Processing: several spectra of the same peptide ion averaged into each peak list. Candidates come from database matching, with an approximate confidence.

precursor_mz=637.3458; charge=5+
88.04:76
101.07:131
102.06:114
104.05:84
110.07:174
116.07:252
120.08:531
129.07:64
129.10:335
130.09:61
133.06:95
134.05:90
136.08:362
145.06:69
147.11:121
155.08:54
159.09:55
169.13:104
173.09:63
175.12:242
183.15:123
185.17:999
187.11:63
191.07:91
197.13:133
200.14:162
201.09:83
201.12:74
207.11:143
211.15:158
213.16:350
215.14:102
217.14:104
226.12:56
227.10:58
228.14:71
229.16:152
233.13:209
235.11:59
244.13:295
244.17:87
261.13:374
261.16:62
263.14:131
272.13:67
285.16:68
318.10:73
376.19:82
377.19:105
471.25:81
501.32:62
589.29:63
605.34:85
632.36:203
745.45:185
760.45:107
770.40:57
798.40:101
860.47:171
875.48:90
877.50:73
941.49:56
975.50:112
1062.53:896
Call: AYVEHYIQGDPDLAKLPVLSAAAPFKVGGR
ID confidence: 0.60
Other candidates: none
Marked peaks: {"Imm-F": 120.08, "Imm-Y": 136.08, "y1": 175.12, "Imm-H": 110.07, "a2": 207.11, "Imm-Q": 101.07, "Imm-E": 102.06, "y7": 760.45, "Imm-D": 88.04, "y3-17": 272.13, "b2": 235.11}

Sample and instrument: Organism: Escherichia coli. Spectra were acquired by HCD fragmentation.